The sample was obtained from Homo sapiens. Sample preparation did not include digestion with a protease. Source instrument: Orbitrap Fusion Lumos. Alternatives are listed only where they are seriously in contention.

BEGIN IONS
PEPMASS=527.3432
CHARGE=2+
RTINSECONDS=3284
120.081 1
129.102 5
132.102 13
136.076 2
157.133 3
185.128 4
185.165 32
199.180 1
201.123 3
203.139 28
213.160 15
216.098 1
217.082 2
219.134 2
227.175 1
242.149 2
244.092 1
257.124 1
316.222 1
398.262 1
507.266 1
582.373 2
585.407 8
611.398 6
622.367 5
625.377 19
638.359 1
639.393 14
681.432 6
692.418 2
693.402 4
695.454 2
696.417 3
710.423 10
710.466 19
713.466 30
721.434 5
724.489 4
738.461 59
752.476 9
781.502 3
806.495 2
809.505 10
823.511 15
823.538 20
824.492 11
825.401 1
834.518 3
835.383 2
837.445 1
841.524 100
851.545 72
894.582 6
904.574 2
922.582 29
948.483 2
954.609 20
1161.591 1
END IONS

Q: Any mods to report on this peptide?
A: No.

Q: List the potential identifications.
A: VLQQRLIAL
Conf.: 99%
Not ruled out: none

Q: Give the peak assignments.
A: 132.102 = y1+, 185.128 = y2-H2O+, 185.165 = a2+, 199.180 = internal LI-CO, 203.139 = y2+, 213.160 = b2+, 227.175 = internal LI, 242.149 = internal LQ, 257.124 = internal QQ, 316.222 = y3+, 585.407 = y5+, 625.377 = b5+, 710.466 = a6+, 713.466 = y6+, 721.434 = b6-NH3+, 738.461 = b6+, 824.492 = y7-NH3+, 834.518 = b7-NH3+, 841.524 = y7+, 851.545 = b7+, 894.582 = a8+, 904.574 = b8-H2O+, 922.582 = b8+, 954.609 = y8+

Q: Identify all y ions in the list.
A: y1, y2, y3, y5, y6, y7 and y8.

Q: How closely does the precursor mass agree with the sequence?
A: The calculated m/z comes out at 527.3426, for an error of +1.2 ppm.

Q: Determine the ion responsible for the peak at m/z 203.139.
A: The ion y2+ gives the peak at m/z 203.139; it corresponds to the last 2 residues (AL), charge 1+.

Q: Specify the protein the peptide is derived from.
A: Uncharacterized protein C11orf71 (C11orf71, Q6IPW1), residues 105 to 113.